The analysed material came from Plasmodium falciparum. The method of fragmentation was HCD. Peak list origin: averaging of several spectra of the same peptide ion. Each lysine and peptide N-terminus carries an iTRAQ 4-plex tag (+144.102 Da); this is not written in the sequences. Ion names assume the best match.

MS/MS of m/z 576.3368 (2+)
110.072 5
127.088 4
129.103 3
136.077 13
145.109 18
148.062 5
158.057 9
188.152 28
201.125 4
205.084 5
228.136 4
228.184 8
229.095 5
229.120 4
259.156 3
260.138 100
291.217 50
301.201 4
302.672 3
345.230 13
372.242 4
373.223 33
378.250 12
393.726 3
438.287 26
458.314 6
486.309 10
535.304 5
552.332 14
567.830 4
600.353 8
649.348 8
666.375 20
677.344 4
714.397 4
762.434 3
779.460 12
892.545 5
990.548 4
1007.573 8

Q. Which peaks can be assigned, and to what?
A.
145.109 cleaved tag
228.136 LN internal
229.095 NN internal
260.138 b1
291.217 y1
345.230 a2
373.223 b2
438.287 y2
458.314 a3
486.309 b3
535.304 y3-NH3
552.332 y3
567.830 prec-NH3²⁺
600.353 b4
649.348 y4-NH3
666.375 y4
714.397 b5
762.434 y5-NH3
779.460 y5
892.545 y6

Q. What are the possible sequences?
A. DILNNFK (99%)